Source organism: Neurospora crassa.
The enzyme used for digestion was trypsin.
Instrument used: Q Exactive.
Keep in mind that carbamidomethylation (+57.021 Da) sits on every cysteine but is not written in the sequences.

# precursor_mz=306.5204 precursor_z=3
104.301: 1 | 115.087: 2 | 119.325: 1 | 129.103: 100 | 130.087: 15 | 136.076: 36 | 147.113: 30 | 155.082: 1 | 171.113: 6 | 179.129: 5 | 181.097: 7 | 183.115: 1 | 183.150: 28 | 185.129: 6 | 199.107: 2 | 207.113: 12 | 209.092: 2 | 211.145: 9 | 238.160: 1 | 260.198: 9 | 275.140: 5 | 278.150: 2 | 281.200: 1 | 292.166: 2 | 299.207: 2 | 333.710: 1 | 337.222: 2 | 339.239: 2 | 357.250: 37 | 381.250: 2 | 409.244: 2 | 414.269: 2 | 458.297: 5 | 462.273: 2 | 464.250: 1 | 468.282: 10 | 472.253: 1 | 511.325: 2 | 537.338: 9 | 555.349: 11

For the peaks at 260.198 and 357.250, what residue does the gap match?
Difference 97.052, in line with proline (P) (residue mass 97.053).

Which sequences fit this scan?
AYKPTPIK
Conf.: confident, 99%

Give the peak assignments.
y1-H2O = 129.103, y3 = 357.250, imm. Y = 136.076, y1 = 147.113, int(PI-CO) = 183.150, y1-NH3 = 130.087, a2 = 207.113, y5 = 555.349, int(PI) = 211.145, y5-H2O = 537.338, y2 = 260.198, int(PT-H2O) = 181.097, int(PT-CO) = 171.113, y4 = 458.297, y3++ = 179.129, int(PTPI) = 409.244, y3-H2O = 339.239, int(PT) = 199.107, int(YK) = 292.166, y6-NH3++ = 333.710

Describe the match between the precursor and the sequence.
Compared with the calculated m/z (306.5200), the error amounts to +1.3 ppm.

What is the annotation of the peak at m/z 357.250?
The signal at m/z 357.250 corresponds to y3, namely the last 3 residues (PIK), charge 1+.

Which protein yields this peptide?
ATP synthase subunit H (NCU03199, Q7SGX0), residues 48 to 55.

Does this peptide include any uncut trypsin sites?
Missed cleavages: none.